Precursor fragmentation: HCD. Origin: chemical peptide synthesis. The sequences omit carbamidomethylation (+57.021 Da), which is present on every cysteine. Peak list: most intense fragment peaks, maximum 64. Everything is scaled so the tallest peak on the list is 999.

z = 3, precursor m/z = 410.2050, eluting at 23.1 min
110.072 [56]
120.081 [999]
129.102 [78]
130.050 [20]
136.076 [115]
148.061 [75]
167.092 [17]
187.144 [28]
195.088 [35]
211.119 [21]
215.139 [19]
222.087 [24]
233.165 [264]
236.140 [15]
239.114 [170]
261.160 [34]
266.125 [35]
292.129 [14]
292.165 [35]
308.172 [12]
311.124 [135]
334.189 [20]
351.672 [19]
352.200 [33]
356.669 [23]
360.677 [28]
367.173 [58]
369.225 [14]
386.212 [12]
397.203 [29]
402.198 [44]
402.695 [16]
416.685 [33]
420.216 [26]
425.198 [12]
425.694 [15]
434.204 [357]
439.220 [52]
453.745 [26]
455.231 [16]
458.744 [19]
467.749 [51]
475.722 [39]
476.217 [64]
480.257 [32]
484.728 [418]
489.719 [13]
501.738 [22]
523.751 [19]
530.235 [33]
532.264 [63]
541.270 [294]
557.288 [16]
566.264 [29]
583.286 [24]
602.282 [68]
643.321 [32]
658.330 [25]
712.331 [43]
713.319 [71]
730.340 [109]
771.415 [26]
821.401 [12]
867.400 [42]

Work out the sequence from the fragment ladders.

The precursor has m/z 410.2050 and charge 3+, which gives a neutral mass of 1227.593 Da.

The y ladder begins at 19.018 (water plus a proton) and is read from the C-terminus:
y1 148.061: +129.043 = E
y2 311.124: +163.063 = Y
y3 439.220: +128.096 = K
y4 602.282: +163.062 = Y
y5 730.340: +128.058 = Q
y6 867.400: +137.060 = H
Going from the last y ion to the whole peptide (MH+): 361.20 = a gap (residues unknown)

From these steps alone: {361.20}HQYKYE.

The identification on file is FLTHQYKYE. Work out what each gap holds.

FLT weighs 361.200, for the gap of 361.20.
Peptide mass: 1227.592 Da (calculated).

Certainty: 0.99
Peaks accounted for:
y1 148.061
y2 311.124
y3 439.220
y4 602.282
y5 730.340
y6 867.400
y6^2+ 434.204
y7^2+ 484.728
b2 261.160
y1-H2O 130.050
y5-H2O 712.331
y5-NH3 713.319
y5-H2O^2+ 356.669
y6-H2O^2+ 425.198
y6-NH3^2+ 425.694
y7-H2O^2+ 475.722
y7-NH3^2+ 476.217
a2 233.165
int(LT-CO) 187.144
int(TH-CO) 211.119
int(LT) 215.139
int(TH) 239.114
int(HQ) 266.125
int(QY) 292.129
int(YK) 292.165
int(LTH-H2O) 334.189
int(LTH) 352.200
int(THQ) 367.173
int(YKY) 455.231
int(LTHQ) 480.257
int(THQY) 530.235
int(QYKY) 583.286
imm(H) 110.072
imm(F) 120.081
imm(Y) 136.076